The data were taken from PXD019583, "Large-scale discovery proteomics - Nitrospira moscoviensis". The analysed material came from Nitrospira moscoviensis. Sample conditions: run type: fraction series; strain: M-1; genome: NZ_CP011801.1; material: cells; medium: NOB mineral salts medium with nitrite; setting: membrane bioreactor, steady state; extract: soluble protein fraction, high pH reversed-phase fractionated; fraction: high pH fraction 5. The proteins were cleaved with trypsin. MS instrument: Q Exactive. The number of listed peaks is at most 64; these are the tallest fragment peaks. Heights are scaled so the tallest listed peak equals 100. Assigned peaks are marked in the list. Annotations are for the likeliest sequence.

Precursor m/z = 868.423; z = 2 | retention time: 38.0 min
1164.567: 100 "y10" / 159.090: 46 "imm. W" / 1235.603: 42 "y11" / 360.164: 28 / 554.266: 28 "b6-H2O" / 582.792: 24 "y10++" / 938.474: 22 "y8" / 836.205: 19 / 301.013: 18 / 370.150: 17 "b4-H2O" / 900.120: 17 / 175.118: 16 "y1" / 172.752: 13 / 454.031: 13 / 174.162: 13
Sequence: GGSWLAPETSLHTSHR (90%)
Modified residues: none | Theoretical neutral mass: 1734.8438 Da | Bonds covered: 4 of 15 | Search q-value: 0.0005 | Taxon: Nitrospira moscoviensis | Precursor neutral mass: 1734.831 Da | Residues the ladder does not order: G1-L5, P7-E8, T9-H15